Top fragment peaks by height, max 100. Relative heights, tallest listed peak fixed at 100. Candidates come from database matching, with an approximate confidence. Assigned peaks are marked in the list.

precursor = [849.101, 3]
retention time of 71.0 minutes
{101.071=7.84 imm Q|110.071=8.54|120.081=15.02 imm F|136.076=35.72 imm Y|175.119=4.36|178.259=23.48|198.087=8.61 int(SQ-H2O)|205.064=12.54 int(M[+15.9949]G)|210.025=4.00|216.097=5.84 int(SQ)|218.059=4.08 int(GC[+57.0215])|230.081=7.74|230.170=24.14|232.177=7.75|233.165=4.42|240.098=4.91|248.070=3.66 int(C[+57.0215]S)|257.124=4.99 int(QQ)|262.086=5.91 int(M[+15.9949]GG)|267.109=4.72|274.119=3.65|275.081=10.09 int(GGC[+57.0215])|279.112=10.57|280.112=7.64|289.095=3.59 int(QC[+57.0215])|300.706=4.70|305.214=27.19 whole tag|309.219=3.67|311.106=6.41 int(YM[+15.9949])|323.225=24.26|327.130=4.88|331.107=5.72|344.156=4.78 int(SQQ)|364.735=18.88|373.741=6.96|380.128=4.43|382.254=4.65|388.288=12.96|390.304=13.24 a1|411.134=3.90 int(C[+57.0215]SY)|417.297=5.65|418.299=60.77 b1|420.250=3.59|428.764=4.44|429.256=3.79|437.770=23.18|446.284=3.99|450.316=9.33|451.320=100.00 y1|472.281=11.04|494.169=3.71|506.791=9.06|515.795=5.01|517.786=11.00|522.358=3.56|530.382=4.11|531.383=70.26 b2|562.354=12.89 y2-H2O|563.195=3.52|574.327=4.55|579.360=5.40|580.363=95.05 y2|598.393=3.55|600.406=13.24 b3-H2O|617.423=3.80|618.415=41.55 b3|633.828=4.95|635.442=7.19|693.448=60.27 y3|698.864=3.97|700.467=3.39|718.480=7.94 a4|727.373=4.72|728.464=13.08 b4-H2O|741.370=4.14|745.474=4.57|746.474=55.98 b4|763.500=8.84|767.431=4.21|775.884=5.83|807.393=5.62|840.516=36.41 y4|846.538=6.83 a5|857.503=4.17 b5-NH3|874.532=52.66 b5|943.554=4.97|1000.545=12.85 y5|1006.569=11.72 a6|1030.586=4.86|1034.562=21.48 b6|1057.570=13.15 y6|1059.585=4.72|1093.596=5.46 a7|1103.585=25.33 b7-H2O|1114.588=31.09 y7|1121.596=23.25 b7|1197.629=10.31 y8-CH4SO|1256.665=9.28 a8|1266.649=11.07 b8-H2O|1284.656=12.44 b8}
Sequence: [+304.2071]-LLSQQC[+57.0215]SYM[+15.9949]GGC[+57.0215]FLEK[+304.2071]
Certainty: 99%
Formula: C98[13C]14H179N23[15N]4O33S3 | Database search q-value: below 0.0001 | Precursor neutral mass: 2544.281 Da

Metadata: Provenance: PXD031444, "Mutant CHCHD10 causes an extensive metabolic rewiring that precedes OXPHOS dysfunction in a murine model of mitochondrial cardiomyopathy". The sample under study is from Mus musculus. Recorded for this sample: material: heart. The digesting enzyme was trypsin. Precursors were fragmented using HCD; instrument: Orbitrap Fusion Lumos.